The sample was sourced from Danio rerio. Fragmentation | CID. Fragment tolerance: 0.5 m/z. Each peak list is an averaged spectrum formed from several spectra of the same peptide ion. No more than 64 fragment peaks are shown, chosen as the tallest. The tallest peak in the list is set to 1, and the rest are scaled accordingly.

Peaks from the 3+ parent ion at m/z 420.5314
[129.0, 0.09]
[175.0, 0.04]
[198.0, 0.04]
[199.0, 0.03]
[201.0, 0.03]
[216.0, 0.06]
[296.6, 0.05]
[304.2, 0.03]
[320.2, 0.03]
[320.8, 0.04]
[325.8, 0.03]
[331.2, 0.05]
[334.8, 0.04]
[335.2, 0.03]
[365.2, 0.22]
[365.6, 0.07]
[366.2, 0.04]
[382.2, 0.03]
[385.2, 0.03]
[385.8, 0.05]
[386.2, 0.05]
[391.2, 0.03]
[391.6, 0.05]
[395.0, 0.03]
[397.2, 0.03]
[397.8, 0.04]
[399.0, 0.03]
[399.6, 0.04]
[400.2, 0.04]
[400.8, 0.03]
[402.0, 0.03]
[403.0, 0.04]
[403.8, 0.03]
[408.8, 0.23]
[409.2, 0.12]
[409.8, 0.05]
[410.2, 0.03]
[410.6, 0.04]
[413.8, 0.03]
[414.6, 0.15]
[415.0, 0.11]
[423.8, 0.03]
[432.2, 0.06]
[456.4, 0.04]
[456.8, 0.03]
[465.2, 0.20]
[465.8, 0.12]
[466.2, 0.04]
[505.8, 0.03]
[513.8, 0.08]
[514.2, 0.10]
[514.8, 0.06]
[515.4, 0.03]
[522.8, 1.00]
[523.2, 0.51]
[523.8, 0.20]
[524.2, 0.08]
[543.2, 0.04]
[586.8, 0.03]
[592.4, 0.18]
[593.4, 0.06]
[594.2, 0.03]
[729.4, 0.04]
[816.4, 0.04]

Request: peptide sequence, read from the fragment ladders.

Neutral mass 1258.572 Da (precursor m/z 420.5314, 3+).

From a start of water plus a proton (19.018), the y ions read from the C-terminal end:
y1 175.0: +156.0 = R
y2 304.2: +129.2 = E
y3 432.2: +128.0 = K/Q
y? 592.4: +160.2 = a gap (could be C + G, in either order)
y? 729.4: +137.0 = H
y? 816.4: +87.0 = S
How far from the last y ion to MH+? 443.2 = residues left unassigned

b fragments, read from the N-terminus, starting with one proton (1.007):
b2 216.0: +215.0 = a gap (could be K/Q + S, or N + T, in either order)
b3 331.2: +115.2 = D

From b 331.2, y 816.4 and the neutral mass: 113.0 = L/I

Putting the steps together: <gap 215.0>DLSH<gap 160.2>(K/Q)ER. This is not a full sequence. Each L may be isoleucine.

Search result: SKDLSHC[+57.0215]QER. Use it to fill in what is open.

215.0 = SK (calculated 215.127)
160.2 = C[+57.0215] (calculated 160.031)
Total: 1258.572 Da calculated, 1258.572 Da from the precursor.

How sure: 0.99
Marked peaks: y1+ 175.0; b2+ 216.0; y2+ 304.2; b3+ 331.2; y5++ 365.2; y6++ 408.8; y3+ 432.2; y7++ 465.2; y8-H2O++ 513.8; y8++ 522.8; y9++ 586.8; y4+ 592.4; y4+ isotope 593.4; y5+ 729.4; y6+ 816.4